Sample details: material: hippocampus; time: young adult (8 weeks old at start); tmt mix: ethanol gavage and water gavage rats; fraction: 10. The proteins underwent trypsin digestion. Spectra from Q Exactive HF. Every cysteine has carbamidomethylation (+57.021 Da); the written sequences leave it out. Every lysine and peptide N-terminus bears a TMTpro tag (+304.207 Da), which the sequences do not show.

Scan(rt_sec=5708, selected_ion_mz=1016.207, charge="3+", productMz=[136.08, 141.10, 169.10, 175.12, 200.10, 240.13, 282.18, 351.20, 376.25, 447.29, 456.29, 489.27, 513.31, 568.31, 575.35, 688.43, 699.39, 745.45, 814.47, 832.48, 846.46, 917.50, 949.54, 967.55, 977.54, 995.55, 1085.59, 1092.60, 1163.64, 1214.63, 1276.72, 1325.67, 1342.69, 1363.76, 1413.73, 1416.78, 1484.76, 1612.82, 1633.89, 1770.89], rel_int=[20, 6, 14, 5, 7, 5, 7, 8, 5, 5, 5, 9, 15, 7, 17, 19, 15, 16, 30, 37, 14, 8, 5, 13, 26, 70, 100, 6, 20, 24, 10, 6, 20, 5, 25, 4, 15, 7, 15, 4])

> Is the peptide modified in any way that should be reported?
None to report.

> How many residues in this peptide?
Number of residues: 27.

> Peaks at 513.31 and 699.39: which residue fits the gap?
The match is tryptophan (W): gap 186.08, residue mass 186.08.

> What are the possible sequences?
AAQLGSYPALSAQAAQEPAAFWGPLAR
Confidence: near certain, 99%
Lower-ranked matches: -

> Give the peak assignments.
{"136.08": "Y immonium", "141.10": "int. PA-CO", "169.10": "int. PA", "175.12": "y1", "200.10": "int. AQ", "240.13": "int. PAA", "282.18": "int. PAL", "376.25": "b1", "447.29": "b2", "456.29": "y4", "513.31": "y5", "568.31": "int. PALSAQ", "575.35": "b3", "688.43": "b4", "699.39": "y6", "745.45": "b5", "814.47": "b6-H2O", "832.48": "b6", "846.46": "y7", "917.50": "y8", "967.55": "a7", "977.54": "b7-H2O", "995.55": "b7", "1085.59": "y10", "1092.60": "b8", "1163.64": "b9", "1214.63": "y11", "1276.72": "b10", "1325.67": "y12-NH3", "1342.69": "y12", "1363.76": "b11", "1413.73": "y13", "1416.78": "b12-H2O", "1484.76": "y14", "1612.82": "y15", "1633.89": "b14", "1770.89": "y17"}

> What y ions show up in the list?
y1, y4, y5, y6, y7, y8, y10, y11, y12, y13, y14, y15 and y17.

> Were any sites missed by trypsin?
No.

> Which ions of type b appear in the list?
b1, b2, b3, b4, b5, b6, b7, b8, b9, b10, b11 and b14.